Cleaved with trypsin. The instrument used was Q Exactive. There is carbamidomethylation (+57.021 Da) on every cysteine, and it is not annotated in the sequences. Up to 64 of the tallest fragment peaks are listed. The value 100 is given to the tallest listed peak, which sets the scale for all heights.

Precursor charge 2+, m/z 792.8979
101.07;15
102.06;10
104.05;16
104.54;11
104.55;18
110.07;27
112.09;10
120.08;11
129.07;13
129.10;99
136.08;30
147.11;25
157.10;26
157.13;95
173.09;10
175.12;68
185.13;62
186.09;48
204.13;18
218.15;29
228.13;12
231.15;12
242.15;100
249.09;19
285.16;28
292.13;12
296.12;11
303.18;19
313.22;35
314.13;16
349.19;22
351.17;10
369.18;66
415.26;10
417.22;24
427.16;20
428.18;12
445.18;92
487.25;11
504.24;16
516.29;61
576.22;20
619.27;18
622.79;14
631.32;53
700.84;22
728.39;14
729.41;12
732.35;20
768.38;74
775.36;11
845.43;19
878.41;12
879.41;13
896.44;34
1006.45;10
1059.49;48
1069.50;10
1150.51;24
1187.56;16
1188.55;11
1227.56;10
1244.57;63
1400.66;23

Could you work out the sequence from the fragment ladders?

Converting the precursor at m/z 792.8979 (2+) to neutral mass gives 1583.781 Da.

y series from the C-terminal end, starting value H2O + H+ (19.018):
y1 175.12: +156.10 = R
y2 303.18: +128.06 = Q
y3 417.22: +114.04 = N
y4 516.29: +99.07 = V
y5 631.32: +115.03 = D
y6 768.38: +137.06 = H
y7 896.44: +128.06 = Q
y8 1059.49: +163.05 = Y
y9 1187.56: +128.07 = Q
y10 1244.57: +57.01 = G
y? 1400.66: +156.09 = a gap (could be R, or G + V, in either order)
Remaining mass between the last y ion and MH+: 184.13 = a gap (could be A + L/I, in either order)

The b ladder begins at 1.007 (a proton) and is read from the N-terminus:
b2 185.13: +184.12 = a gap (could be A + L/I, in either order)
b3 242.15: +57.02 = G
b? 1069.50: +827.35 = an unread stretch

From b 242.15, y 1244.57 and the neutral mass: 99.08 = V

Putting the steps together: [gap 184.12]GVGQYQHDVNQR. This is not a full sequence.

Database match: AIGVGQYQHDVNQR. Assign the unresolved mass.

184.12 = AI (calculated 184.121)
The whole peptide comes to 1583.780 Da, against 1583.781 measured.

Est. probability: 99%
Labelled peaks:
b3: 242.15
internal GV-CO: 129.10
a2: 157.13
y6: 768.38
y1: 175.12
y10: 1244.57
b2: 185.13
y4: 516.29
y5: 631.32
internal GQ: 186.09
y8: 1059.49
y7: 896.44
immonium Y: 136.08
internal VGQ: 285.16
immonium H: 110.07
internal GV: 157.10
y3: 417.22
y12: 1400.66
y12^2+: 700.84
y2: 303.18
y9: 1187.56
immonium Q: 101.07
y10^2+: 622.79
y7-NH3: 879.41
internal QY: 292.13
y7-H2O: 878.41
immonium R-NH3: 112.09
y10-NH3: 1227.56
b10: 1069.50